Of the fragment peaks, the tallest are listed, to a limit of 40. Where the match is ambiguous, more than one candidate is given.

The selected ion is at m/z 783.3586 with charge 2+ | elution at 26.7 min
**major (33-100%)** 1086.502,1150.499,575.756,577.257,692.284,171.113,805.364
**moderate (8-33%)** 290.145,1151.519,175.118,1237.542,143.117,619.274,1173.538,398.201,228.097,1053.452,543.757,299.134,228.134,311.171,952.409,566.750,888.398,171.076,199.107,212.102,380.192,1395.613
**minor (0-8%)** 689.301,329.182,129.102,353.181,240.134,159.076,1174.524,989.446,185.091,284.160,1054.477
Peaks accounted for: a2 (143.117), GT internal (159.076), b2 (171.113), y1 (175.118), SP internal (185.091), PT internal (199.107), b3 (228.134), y2 (290.145), b4-18 (311.171), b4 (329.182), b5-18 (398.201), y10-64^2+ (543.757), y10-18^2+ (566.750), y10^2+ (575.756), y5 (577.257), y11^2+ (619.274), y13-18^2+ (689.301), y6 (692.284), y7 (805.364), y8 (952.409), y9-64 (989.446), y9 (1053.452), y10-64 (1086.502), y10 (1150.499), y11-64 (1173.538), y11 (1237.542), y13 (1395.613)
Peptide candidates: {"VAGTSPTM(+15.99)IDSAEDR": "secure, 99%"}
Modified residues: oxidation on M8
Elemental formula: C62H104N18O27S
Mass error: -0.8 ppm
Matched intensity: 83%
Bond coverage: 11 of 14
Precursor neutral mass: 1564.703 Da
Order taken from the database: V1-A2, S11-E13

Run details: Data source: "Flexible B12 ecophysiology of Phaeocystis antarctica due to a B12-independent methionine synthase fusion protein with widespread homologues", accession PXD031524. The biological material was derived from Phaeocystis antarctica. Peptides were generated by digestion with trypsin. Source instrument: Q Exactive.